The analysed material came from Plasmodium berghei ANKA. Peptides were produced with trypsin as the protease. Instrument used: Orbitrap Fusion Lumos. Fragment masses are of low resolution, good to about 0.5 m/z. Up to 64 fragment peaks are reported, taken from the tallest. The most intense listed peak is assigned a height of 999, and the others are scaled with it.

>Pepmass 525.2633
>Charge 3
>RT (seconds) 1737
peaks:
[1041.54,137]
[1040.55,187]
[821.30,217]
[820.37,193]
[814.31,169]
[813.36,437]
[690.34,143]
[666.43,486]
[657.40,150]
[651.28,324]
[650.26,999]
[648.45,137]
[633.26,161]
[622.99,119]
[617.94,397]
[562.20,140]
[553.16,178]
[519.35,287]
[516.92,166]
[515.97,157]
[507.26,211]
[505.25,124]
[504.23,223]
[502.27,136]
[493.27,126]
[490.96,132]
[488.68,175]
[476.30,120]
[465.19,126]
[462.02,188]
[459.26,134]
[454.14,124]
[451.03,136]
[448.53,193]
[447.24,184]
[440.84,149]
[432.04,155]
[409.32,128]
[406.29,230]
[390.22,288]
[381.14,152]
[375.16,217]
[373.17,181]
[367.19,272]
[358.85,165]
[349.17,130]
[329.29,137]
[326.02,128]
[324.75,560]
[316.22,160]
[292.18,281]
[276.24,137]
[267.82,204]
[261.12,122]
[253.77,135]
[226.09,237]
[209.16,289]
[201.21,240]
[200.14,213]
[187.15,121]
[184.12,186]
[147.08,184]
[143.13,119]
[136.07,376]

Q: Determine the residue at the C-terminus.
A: Residue: lysine (K).

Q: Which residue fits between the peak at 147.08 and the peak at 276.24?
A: The separation is 129.16, consistent with glutamate (E) at residue mass 129.04.

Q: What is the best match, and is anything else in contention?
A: NKPH[Carbamidomethyl]NIYPYNEK
Certainty: very likely, 90%
Other candidates: none found

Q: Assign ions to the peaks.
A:
136.07 → Imm-Y
147.08 → y1
226.09 → b2-17
267.82 → b4^2
276.24 → y2
324.75 → b5^2
381.14 → b6^2
390.22 → y3
519.35 → precursor-18^3
553.16 → y4
617.94 → y9^2
633.26 → y5-17
648.45 → b5
650.26 → y5
651.28 → y5 isotope
666.43 → y10^2
813.36 → y6
814.31 → y6 isotope
1040.55 → y8
1041.54 → y8 isotope

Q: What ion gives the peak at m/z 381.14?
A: The ion b6^2 gives the peak at m/z 381.14; it corresponds to the first 6 residues (NKPHNI), charge 2+.